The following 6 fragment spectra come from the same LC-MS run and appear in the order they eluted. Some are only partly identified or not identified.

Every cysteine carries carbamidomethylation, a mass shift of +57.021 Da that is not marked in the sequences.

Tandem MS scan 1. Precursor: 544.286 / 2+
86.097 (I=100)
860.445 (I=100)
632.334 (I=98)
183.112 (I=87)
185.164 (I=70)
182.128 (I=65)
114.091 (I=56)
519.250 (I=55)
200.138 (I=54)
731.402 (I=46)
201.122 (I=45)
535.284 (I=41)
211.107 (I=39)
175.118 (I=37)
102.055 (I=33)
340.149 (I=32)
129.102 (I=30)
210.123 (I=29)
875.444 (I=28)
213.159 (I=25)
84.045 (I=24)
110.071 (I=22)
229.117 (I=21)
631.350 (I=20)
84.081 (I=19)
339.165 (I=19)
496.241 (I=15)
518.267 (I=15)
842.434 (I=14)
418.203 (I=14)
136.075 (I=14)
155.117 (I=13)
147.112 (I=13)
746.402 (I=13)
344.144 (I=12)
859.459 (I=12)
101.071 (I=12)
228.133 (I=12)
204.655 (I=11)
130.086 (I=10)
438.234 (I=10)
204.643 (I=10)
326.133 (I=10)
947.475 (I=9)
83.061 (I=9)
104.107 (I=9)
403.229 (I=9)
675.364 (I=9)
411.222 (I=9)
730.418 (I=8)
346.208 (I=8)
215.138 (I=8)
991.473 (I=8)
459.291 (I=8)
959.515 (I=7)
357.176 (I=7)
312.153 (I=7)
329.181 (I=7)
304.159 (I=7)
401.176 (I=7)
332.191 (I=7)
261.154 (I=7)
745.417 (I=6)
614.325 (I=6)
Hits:
- QVEVLTNQ[Deamidated]R - 90%
Source protein: Desmin (Des, P31001)
Peak assignments:
86.097  L/I immonium
860.445  y7
632.334  y5
185.164  internal VL-CO
519.250  y4
200.138  a2
731.402  y6
201.122  internal VE-CO
535.284  prec-H2O++
211.107  b2-NH3
175.118  y1
102.055  E immonium
340.149  b3-NH3
210.123  b2-H2O
213.159  internal VL
84.045  E-H2O immonium
229.117  internal VE
339.165  b3-H2O
842.434  y7-H2O
418.203  y3
101.071  a1
228.133  b2
438.234  b4-H2O
215.138  internal LT
959.515  y8
357.176  b3
329.181  a3
304.159  y2
401.176  y3-NH3
614.325  y5-H2O

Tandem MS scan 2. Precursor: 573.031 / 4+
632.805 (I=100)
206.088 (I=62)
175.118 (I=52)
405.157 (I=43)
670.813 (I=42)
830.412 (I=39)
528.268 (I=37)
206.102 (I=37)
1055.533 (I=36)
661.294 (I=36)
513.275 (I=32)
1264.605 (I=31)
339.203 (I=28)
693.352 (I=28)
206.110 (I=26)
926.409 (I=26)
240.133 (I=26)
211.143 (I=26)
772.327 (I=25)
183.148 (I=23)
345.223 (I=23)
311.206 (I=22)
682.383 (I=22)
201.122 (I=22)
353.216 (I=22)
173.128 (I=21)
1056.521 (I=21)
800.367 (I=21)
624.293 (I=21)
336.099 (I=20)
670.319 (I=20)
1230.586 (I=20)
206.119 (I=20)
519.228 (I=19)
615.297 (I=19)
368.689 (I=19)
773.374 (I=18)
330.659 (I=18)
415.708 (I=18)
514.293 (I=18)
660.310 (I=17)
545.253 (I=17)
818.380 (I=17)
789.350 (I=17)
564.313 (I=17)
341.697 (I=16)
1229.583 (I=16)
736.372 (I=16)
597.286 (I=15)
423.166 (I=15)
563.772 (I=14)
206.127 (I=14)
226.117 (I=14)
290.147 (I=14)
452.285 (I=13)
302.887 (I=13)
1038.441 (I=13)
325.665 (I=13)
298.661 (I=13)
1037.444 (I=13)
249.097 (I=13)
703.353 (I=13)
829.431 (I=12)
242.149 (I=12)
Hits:
- IRENM[Oxidation]ASLQSSPQHQ[Deamidated]ELFR at M+1 - 90%
Source protein: Very long-chain specific acyl-CoA dehydrogenase, mitochondrial (Acadvl, P50544)
Peak assignments:
175.118  y1
670.813  y11-NH3++
830.412  y6
528.268  y8++
1055.533  y8
513.275  b4
693.352  y5
800.367  b7-H2O
670.319  y11-H2O++
1230.586  y10 iso1
615.297  y10++
330.659  b5++
415.708  y6++
660.310  b5
818.380  b7
564.313  y4
1229.583  y10

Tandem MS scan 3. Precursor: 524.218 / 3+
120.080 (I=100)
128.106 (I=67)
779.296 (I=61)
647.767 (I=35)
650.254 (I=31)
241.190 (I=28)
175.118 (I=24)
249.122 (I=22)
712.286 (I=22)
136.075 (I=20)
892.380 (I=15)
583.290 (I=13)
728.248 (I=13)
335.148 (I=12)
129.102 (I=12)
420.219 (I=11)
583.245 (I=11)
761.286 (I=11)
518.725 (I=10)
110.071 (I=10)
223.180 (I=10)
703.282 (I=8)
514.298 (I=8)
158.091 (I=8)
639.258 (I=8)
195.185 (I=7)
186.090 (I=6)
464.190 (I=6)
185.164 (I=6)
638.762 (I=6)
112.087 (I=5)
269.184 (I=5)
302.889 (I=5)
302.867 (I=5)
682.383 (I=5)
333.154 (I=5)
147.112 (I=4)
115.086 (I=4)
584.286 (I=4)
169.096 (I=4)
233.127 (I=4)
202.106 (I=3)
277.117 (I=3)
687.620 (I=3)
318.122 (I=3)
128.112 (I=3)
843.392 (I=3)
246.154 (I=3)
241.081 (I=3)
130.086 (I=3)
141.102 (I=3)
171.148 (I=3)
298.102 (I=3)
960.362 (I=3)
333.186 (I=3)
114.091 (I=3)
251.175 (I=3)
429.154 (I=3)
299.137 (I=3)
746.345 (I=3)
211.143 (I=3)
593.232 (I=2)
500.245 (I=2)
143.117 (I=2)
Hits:
- FEEEGNPYYSSAR + a sodium ion in place of a proton (+21.982 Da) (site open) - 90%
Source protein: Methylcrotonoyl-CoA carboxylase beta chain, mitochondrial (Mccc2, Q3ULD5)
Peak assignments:
120.080  F immonium
647.767  y11++
175.118  y1
249.122  a2
712.286  y12++
136.075  Y immonium
728.248  b6
420.219  y4
583.245  y10++
703.282  y12-H2O++
158.091  y1-NH3
639.258  y11-NH3++
638.762  y11-H2O++
112.087  R-NH3 immonium
277.117  b2
843.392  y7
246.154  y2
333.186  y3
746.345  y6

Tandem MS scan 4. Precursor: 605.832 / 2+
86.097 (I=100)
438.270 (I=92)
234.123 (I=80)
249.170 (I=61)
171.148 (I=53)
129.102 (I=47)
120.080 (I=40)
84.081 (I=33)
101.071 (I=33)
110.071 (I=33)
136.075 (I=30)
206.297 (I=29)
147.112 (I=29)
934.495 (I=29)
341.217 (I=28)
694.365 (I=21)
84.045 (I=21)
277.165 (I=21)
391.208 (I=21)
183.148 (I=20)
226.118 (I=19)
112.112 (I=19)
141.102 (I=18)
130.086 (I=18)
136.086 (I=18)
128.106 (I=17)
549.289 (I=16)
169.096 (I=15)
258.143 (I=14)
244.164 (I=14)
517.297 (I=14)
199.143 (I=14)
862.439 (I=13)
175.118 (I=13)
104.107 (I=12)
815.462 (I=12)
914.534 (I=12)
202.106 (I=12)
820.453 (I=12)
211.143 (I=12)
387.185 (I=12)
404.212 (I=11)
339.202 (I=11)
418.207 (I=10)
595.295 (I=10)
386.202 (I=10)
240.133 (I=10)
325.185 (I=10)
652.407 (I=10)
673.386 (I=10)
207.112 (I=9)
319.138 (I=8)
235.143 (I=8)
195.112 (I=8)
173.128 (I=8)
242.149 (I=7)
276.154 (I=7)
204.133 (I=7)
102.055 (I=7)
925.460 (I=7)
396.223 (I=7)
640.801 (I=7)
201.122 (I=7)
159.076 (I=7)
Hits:
- [Delta:H(2)C(2)]-IHNFGVIQEK - 85%
- another sequence or form - 15%
Source protein: Very long-chain specific acyl-CoA dehydrogenase, mitochondrial (Acadvl, P50544)
Peak assignments:
86.097  L/I immonium
249.170  a2
129.102  y1-H2O
120.080  F immonium
84.081  K-NH3 immonium
101.071  Q immonium
110.071  H immonium
147.112  y1
934.495  y8
341.217  internal VIQ
694.365  b6
84.045  E-H2O immonium
277.165  b2
391.208  b3
112.112  a1
130.086  y1-NH3
258.143  y2-H2O
517.297  y4
820.453  y7
387.185  y3-NH3
404.212  y3
418.207  internal NFGV
595.295  b5
386.202  y3-H2O
673.386  y6
319.138  internal NFG
276.154  y2
102.055  E immonium

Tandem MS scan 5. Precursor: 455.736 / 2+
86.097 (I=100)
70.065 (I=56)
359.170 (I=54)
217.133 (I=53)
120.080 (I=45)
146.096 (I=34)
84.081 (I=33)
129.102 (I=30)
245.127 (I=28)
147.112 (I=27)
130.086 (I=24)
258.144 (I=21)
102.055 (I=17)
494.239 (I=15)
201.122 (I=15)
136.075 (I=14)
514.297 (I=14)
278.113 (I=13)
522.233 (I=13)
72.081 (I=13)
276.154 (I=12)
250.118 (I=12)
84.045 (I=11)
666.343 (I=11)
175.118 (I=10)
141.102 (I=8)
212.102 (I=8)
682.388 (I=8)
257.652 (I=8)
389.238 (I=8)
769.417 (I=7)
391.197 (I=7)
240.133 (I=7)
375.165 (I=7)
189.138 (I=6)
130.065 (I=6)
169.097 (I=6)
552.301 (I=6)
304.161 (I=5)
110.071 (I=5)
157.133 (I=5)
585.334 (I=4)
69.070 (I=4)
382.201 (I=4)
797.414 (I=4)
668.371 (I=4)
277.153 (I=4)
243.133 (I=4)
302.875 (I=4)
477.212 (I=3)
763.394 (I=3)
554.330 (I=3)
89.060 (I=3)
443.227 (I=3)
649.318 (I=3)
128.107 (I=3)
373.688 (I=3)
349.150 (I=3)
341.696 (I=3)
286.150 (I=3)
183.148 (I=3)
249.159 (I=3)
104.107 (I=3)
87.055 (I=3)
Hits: not identified

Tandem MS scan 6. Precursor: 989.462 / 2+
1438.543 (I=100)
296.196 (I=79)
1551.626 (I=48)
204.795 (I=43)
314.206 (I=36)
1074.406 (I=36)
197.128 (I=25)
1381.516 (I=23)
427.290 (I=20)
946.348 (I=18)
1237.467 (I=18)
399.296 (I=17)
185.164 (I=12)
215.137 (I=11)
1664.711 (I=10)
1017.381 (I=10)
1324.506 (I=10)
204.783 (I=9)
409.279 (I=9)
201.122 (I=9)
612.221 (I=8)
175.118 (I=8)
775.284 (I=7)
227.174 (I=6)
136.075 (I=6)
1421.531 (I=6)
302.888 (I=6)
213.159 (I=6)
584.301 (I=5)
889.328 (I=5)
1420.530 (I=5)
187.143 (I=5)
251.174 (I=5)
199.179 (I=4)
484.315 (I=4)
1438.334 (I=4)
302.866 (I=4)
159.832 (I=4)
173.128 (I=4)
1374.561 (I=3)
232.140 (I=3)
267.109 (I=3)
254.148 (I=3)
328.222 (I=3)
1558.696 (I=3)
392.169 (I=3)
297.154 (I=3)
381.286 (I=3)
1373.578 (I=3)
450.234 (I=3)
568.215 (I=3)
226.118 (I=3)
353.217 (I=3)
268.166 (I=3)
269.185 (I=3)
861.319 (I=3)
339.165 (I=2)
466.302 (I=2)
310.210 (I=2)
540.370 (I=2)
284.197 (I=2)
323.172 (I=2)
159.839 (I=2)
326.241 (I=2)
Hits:
- ITVIIGGSYGAGNYGM[Dioxidation]CGR - 90%
Source protein: Methylcrotonoyl-CoA carboxylase beta chain, mitochondrial (Mccc2, Q3ULD5)
Peak assignments:
1438.543  y14
296.196  b3-H2O
1551.626  y15
314.206  b3
1074.406  y10
197.128  b2-H2O
1381.516  y13
427.290  b4
946.348  y8
1237.467  y11
399.296  a4
185.164  internal VI-CO
215.137  b2
1664.711  y16
1017.381  y9
1324.506  y12
409.279  b4-H2O
201.122  internal TV
612.221  y5
175.118  y1
775.284  y6
227.174  internal II
136.075  Y immonium
1421.531  y14-H2O iso1
213.159  internal VI
889.328  y7
1420.530  y14-H2O
187.143  a2
199.179  internal II-CO
173.128  internal TV-CO
232.140  y2
392.169  y3
540.370  b5
284.197  internal IIG
326.241  internal VII

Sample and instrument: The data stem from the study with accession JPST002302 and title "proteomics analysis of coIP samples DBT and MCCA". Source organism: Mus musculus. Sample conditions: genotype: wild type; treatment: anti-MCCA antibody pull-down. Proteins were digested with trypsin. Precursors were fragmented using HCD; instrument: Q Exactive.